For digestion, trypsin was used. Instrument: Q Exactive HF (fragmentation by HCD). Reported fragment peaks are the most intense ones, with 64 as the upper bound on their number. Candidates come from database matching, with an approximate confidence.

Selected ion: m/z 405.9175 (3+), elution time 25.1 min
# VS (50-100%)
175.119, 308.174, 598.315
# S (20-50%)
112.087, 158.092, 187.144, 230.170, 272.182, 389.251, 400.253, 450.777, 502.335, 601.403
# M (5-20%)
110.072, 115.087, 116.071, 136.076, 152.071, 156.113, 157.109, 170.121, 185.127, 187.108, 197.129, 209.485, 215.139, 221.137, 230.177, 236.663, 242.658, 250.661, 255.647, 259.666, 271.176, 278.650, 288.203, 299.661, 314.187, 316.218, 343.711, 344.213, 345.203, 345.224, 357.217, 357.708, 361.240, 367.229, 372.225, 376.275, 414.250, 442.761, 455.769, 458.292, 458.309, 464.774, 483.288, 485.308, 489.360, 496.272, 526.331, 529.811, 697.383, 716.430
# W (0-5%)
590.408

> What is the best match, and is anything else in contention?
[TMT6plex]-NRDVITLR
Match confidence: 0.99

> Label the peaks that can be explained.
175.119 y1
598.315 b3-NH3
308.174 b3 2+
389.251 y3
502.335 y4
230.170 intact tag
187.144 int IT-CO
158.092 y1-NH3
112.087 R-NH3 immonium
601.403 y5
215.139 int IT
271.176 y2-NH3
344.213 b1
697.383 b4-NH3
357.708 b4 2+
455.769 b6-H2O 2+
483.288 b2-NH3
250.661 b2 2+
716.430 y6
414.250 b5 2+
288.203 y2
372.225 y3-NH3
299.661 b3-NH3 2+
197.129 int IT-H2O
157.109 y1-H2O
464.774 b6 2+
316.218 a1
485.308 y4-NH3

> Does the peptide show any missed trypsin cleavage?
Missed cleavages: 1; C-terminal to R2.

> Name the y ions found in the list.
y1, y2, y3, y4, y5 and y6.

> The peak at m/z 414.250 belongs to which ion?
m/z: 414.250 | Ion: b5 2+ | Description: the first 5 residues (NRDVI), charge 2+

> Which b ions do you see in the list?
b1, b2, b3, b4, b5 and b6.